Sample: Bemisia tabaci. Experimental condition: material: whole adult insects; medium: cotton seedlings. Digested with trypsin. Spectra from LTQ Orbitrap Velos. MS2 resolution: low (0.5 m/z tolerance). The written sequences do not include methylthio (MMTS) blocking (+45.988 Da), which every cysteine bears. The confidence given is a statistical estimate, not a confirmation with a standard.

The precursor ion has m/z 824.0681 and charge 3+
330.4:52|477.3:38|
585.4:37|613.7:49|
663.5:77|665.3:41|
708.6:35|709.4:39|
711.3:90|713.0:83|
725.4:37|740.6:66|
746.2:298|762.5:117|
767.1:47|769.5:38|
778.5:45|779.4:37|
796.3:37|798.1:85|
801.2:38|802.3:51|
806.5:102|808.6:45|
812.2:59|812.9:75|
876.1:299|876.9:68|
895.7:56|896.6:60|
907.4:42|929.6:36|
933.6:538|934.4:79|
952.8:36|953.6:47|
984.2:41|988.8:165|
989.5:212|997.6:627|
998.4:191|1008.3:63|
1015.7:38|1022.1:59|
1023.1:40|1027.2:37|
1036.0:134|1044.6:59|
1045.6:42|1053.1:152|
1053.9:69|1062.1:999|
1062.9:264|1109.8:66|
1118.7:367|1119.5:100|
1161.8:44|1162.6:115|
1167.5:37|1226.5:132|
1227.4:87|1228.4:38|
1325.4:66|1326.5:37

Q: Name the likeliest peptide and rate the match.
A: FSIEQDVGAVVVGFDEHFSYPK
How sure: 99%
Alternatives: -

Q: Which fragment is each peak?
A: y9++ 585.4 | y11++ 663.5 | y12++ 713.0 | y20+++ 746.2 | y13++ 762.5 | y6+ 778.5 | y14++ 798.1 | y16++ 876.1 | y7+ 907.4 | y17++ 933.6 | y18-H2O++ or b18++ 988.8 | y18++ 997.6 | y19-H2O++ 1053.1 | y19++ 1062.1 | y20++ 1118.7 | y10+ 1226.5 | y10+ isotope 1227.4

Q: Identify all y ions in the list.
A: y6, y7, y9, y10, y11, y12, y13, y14, y16, y17, y18, y19 and y20.

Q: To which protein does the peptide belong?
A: Phosphoglycolate phosphatase (BEMITA_LOCUS4684, A0A9P0A3B6), residues 143 to 164.

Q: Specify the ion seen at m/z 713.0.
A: The peak at m/z 713.0 belongs to y12++, i.e. the last 12 residues (VVGFDEHFSYPK), charge 2+.